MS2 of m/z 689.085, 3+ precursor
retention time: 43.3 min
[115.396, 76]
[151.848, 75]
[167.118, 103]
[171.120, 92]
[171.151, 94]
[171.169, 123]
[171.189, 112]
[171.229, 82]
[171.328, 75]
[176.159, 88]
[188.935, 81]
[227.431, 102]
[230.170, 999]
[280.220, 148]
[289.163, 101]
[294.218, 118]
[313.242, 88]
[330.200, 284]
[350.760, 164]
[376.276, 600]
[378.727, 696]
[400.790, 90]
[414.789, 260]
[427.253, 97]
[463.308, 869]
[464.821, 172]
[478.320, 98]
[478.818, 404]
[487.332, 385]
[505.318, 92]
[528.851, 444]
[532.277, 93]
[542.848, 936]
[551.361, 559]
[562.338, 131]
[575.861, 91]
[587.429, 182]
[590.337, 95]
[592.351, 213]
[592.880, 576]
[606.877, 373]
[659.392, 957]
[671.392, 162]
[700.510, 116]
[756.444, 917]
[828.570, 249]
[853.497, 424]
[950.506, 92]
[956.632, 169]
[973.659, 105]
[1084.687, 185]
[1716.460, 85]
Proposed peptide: (tmt)-K(tmt)IQQQQPPPGEK(tmt)
ID confidence: confident, 99%
Source protein: Valine--tRNA ligase (VARS1, P26640)
Location: 252-263
Neutral mass: 2064.233 Da
Identified fragments: whole tag = 230.170; b1^2 = 294.218; y4^2 = 330.200; b2^2 = 350.760; y1 = 376.276; y5^2 = 378.727; b3^2 = 414.789; y6^2 = 427.253; b4^2 = 478.818; y2 = 505.318; b5^2 = 542.848; y3 = 562.338; b1 = 587.429; b6^2 = 606.877; y4 = 659.392; b2 = 700.510; y5 = 756.444; b3 = 828.570; y6 = 853.497; b4 = 956.632; b5 = 1084.687

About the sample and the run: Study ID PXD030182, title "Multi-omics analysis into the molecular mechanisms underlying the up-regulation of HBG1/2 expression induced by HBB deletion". Sample: Homo sapiens. Sample conditions: strain: HUDEP2; material: cells; mixed conditions: wild type and HBB knockout. Digest: trypsin. Data were collected with HCD fragmentation on LTQ Orbitrap.